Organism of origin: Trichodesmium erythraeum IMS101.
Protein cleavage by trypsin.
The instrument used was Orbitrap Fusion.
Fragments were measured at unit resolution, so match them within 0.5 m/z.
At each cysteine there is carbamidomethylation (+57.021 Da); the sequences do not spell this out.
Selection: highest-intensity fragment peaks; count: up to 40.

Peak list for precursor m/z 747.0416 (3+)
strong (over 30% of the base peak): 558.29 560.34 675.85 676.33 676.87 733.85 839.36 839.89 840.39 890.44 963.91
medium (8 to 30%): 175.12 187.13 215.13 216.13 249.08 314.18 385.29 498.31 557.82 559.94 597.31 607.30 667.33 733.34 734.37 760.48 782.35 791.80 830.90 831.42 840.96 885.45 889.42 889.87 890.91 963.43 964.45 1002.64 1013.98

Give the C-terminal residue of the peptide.
Arginine (R).

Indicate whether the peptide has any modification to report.
No modification to report.

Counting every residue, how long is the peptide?
Residue count: 20.

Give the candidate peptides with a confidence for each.
VDVFTPDDHVGDVIGDLNRR
Estimated probability: 99%

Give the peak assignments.
| m/z | ion |
|---|---|
| 175.12 | y1 |
| 558.29 | y4 |
| 557.82 | y10++ |
| 607.30 | y11++ |
| 676.33 | y12++ |
| 733.85 | y13++ |
| 839.89 | y15++ |
| 560.34 | y15+++ |
| 889.87 | y16++ |
| 963.91 | y17++ |
| 215.13 | b2 |
| 314.18 | b3 |
| 889.42 | b8 |
| 187.13 | a2 |

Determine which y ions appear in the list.
y1, y4, y10, y11, y12, y13, y15, y16 and y17.

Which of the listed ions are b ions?
b2, b3 and b8.